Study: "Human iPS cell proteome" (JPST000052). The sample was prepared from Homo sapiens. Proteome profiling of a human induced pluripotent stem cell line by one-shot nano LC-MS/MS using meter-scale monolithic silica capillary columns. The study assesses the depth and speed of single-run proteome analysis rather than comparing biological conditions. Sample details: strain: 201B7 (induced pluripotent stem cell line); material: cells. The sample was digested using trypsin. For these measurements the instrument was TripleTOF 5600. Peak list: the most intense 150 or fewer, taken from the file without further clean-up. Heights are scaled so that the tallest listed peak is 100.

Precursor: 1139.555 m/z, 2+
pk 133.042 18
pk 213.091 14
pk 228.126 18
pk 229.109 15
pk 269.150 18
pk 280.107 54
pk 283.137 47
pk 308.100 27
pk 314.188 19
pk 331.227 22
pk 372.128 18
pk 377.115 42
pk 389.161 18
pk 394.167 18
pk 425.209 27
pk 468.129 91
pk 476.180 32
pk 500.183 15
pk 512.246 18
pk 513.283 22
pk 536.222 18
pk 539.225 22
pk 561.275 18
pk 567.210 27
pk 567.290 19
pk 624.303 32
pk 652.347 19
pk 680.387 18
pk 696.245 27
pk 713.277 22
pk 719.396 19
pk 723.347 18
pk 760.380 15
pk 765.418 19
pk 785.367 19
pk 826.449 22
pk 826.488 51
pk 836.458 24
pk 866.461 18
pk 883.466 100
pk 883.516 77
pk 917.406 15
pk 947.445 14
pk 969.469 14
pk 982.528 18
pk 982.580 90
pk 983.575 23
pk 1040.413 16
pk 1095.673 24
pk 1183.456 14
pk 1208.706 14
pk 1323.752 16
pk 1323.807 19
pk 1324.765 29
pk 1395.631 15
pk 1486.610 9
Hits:
* C[+57.0215]FC[+57.0215]VEC[+57.0215]VDLLVGPGAAQAAIK - fairly high, 90%
PTMs: carbamidomethylation on C1, carbamidomethylation on C3 and carbamidomethylation on C6 | Chemical formula: C98H160N26O30S3 | Matched intensity: 36% | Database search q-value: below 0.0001 | Source protein: DNA (cytosine-5)-methyltransferase 3A (DNMT3A, Q9Y6K1) | Protein positions: 557-577 | Observed mass: 2277.095 Da | Stretches of unproven order: C1-C3, C6-V7, D8-L9, P13-K21
Matched peaks:
y9: 826.488
y10: 883.516
y11: 982.580
y12: 1095.673
y14: 1323.752
b3: 468.129
b4: 567.210
b5: 696.245
b9: 1183.456
b11: 1395.631
y10-NH3: 866.461
a1: 133.042
a2: 280.107
internal-FC[+57.0215]VE: 536.222